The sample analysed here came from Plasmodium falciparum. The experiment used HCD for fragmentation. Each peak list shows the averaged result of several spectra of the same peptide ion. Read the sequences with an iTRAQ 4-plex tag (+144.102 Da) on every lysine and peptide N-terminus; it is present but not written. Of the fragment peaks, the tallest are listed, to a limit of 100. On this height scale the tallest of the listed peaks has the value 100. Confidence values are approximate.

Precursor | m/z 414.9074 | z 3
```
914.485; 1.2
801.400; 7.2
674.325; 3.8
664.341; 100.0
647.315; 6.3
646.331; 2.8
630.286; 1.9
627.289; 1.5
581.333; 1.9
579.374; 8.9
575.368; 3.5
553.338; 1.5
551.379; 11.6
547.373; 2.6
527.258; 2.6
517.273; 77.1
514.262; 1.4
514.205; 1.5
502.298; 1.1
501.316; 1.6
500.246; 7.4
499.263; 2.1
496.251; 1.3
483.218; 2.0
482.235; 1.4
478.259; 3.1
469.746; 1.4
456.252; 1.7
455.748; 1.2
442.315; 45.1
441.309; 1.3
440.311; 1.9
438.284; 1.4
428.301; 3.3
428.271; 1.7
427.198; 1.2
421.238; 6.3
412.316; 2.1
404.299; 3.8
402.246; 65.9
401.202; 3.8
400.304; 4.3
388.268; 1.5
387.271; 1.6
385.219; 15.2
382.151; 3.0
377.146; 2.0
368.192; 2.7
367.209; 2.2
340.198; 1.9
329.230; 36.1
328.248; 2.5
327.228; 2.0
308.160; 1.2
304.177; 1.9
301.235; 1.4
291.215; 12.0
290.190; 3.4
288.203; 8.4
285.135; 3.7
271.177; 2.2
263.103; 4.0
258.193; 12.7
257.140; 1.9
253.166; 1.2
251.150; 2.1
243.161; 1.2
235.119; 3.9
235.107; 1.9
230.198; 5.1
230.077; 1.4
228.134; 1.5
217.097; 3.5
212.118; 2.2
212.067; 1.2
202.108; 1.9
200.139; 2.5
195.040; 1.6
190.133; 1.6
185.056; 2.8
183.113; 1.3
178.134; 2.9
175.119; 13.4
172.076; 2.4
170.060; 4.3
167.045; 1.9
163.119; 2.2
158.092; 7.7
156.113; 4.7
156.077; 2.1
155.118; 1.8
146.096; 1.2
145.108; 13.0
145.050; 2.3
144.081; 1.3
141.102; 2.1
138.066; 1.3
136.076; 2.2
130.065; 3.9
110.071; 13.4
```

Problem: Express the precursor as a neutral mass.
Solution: In daltons, 1241.700, from (m/z − 1.00728) × 3.

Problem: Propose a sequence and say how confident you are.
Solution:
  LALHFDNIR [99%]

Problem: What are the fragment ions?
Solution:
175.119 → y1
288.203 → y2
402.246 → y3
517.273 → y4
664.341 → y5
801.400 → y6
401.202 → y6++
914.485 → y7
258.193 → b1
329.230 → b2
442.315 → b3
579.374 → b4
290.190 → b4++
421.238 → b6++
478.259 → b7++
158.092 → y1-NH3
271.177 → y2-NH3
385.219 → y3-NH3
499.263 → y4-H2O
500.246 → y4-NH3
646.331 → y5-H2O
647.315 → y5-NH3
469.746 → b7-NH3++
230.198 → a1
301.235 → a2
551.379 → a4
200.139 → NI-CO internal
228.134 → NI internal
230.077 → DN internal
235.107 → FD-CO internal
251.150 → LH internal
257.140 → HF-CO internal
263.103 → FD internal
285.135 → HF internal
377.146 → FDN internal
514.205 → HFDN internal
110.071 → imm(H)
145.108 → whole tag

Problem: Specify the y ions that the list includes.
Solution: y1, y2, y3, y4, y5, y6 and y7.

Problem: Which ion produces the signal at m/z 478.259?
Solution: m/z 478.259 corresponds to b7++, i.e. the first 7 residues (LALHFDN), charge 2+.